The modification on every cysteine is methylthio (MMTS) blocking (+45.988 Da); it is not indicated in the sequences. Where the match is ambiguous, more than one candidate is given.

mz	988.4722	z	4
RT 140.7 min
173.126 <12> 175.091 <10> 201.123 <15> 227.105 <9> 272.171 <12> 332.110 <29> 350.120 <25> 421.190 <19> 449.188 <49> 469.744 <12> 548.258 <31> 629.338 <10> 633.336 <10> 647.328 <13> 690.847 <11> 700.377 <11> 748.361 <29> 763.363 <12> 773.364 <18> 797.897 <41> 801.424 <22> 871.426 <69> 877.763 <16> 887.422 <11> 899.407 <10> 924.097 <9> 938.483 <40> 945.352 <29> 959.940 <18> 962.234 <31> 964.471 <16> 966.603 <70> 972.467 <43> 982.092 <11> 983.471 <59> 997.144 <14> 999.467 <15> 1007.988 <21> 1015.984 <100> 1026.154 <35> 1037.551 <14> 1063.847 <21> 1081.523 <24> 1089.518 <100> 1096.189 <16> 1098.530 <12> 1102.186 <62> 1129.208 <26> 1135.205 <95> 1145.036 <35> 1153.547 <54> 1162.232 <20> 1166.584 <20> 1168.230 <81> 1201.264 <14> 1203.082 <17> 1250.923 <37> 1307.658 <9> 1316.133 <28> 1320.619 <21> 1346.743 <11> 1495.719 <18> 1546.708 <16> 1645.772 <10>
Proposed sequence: VTCVVVDISKDDPEVQFSW[Oxidation]FVDDVEVHTAQTQPR (0.75)
Observed mass: 3949.860 Da
Annotated peaks: 272.171 (y2), 629.338 (y5), 700.377 (y6), 801.424 (y7), 938.483 (y8), 469.744 (y8++), 1037.551 (y9), 1166.584 (y10), 633.336 (y11++), 690.847 (y12++), 1495.719 (y13), 748.361 (y13++), 797.897 (y14++), 871.426 (y15++), 972.467 (y16++), 1015.984 (y17++), 1089.518 (y18++), 1153.547 (y19++), 1203.082 (y20++), 1316.133 (y22++), 877.763 (y22+++), 997.144 (y25+++), 1026.154 (y26+++), 1063.847 (y27+++), 1102.186 (y28+++), 1135.205 (y29+++), 1168.230 (y30+++), 1201.264 (y31+++), 1250.923 (y32+++), 201.123 (b2), 350.120 (b3), 449.188 (b4), 548.258 (b5), 647.328 (b6), 1320.619 (b12), 1546.708 (b14), 1645.772 (b15), 887.422 (b16++), 1145.036 (y19-NH3++), 332.110 (b3-H2O), 173.126 (a2), 227.105 (int PE)

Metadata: For digestion, trypsin was used. Instrument | LTQ Orbitrap Elite.